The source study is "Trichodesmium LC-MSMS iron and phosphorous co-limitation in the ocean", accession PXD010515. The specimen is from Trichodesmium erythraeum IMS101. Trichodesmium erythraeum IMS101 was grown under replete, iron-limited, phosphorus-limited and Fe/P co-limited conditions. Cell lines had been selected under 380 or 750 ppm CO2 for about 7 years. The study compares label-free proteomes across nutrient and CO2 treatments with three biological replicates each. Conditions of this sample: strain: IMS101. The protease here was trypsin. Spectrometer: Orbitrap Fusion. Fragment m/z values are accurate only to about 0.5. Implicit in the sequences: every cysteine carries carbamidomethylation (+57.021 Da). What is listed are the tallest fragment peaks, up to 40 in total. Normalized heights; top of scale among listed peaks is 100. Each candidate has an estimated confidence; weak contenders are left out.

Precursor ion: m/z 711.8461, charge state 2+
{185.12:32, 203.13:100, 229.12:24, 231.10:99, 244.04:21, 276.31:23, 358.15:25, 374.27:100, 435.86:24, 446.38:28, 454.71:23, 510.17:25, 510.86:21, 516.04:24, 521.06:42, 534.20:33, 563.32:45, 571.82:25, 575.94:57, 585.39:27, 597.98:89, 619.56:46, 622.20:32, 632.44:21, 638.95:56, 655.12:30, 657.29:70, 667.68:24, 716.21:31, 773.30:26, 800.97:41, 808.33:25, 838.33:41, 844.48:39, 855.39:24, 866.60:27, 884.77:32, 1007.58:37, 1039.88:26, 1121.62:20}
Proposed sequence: TEANYNNEIGVAK
Confidence in the match: 0.90
Chemical formula: C60H95N17O23
Calculated monoisotopic mass: 1421.6787 Da
Intensity explained: 26%
Bond coverage: 5 of 12
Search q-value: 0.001
Organism: Trichodesmium erythraeum
Residues the ladder does not order: T1-E2, N6-I9, G10-K13
Peak labels:
m/z 203.13: a2
m/z 231.10: b2
m/z 374.27: y4
m/z 844.48: y8
m/z 1007.58: y9
m/z 1121.62: y10